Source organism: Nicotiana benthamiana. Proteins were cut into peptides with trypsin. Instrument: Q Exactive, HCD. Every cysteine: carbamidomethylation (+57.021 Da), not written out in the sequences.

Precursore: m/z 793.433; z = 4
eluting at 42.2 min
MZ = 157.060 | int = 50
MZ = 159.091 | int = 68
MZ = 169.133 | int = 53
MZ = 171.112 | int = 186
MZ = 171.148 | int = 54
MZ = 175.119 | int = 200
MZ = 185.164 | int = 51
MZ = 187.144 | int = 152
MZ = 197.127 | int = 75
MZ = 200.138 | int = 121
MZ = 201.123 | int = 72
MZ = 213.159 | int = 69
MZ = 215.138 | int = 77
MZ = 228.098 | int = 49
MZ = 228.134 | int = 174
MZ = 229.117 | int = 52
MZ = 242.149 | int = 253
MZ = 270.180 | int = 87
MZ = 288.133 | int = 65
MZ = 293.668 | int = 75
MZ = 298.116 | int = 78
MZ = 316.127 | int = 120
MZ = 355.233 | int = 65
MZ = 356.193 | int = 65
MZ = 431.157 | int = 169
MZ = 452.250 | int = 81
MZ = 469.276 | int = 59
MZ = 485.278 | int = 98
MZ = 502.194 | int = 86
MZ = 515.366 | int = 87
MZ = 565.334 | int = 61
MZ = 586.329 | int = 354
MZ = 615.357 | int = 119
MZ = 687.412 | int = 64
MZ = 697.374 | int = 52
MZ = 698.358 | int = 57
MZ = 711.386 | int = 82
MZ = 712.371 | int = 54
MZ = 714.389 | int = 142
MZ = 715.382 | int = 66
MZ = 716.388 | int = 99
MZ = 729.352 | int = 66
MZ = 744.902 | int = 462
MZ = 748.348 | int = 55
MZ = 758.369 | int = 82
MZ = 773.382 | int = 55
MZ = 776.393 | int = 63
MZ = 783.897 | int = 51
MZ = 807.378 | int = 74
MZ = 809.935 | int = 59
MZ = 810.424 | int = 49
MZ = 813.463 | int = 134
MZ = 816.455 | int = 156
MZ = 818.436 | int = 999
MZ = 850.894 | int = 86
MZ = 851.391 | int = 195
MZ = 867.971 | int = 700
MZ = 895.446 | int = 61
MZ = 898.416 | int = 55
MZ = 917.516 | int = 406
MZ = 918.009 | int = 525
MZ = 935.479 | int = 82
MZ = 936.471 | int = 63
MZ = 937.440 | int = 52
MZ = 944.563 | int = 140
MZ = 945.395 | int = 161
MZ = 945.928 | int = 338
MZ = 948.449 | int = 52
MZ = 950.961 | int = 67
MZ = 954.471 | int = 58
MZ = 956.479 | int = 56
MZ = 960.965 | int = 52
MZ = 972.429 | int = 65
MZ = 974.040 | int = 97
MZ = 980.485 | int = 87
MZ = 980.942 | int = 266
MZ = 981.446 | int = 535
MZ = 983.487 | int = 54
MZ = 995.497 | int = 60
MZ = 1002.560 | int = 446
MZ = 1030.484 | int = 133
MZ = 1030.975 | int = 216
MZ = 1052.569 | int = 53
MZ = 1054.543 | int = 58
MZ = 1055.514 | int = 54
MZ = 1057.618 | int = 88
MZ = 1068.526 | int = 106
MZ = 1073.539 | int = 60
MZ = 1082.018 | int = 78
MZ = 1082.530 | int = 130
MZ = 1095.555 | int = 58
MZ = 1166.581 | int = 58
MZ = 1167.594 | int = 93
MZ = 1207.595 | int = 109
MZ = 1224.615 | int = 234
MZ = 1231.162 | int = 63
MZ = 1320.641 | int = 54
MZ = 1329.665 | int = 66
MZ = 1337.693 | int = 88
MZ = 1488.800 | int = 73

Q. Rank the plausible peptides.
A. GIALNLENENVGIVVFGSDTAIKEGDLVKR
How sure: high
Close rivals: none in contention

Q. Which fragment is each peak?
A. 171.11 -> b2+, 175.12 -> y1+, 185.16 -> int IV-CO, 200.14 -> int LN-CO, 201.12 -> int DL-CO, 213.16 -> int IV, 228.13 -> int LN, 229.12 -> int DL, 242.15 -> b3+, 270.18 -> int VGI, 355.23 -> b4+, 452.25 -> b5-NH3+, 469.28 -> b5+, 515.37 -> y4+, 565.33 -> b6-NH3+, 615.36 -> y11++, 687.41 -> y6+, 716.39 -> y13++, 744.90 -> y14++, 816.46 -> y7+, 818.44 -> y15++, 867.97 -> y16++, 917.52 -> y17++, 936.47 -> b9-H2O+, 974.04 -> y18++, 1002.56 -> y19++, 1068.53 -> b10+, 1167.59 -> b11+, 1207.60 -> b12-NH3+, 1224.62 -> b12+, 1337.69 -> b13+, 1488.80 -> y14+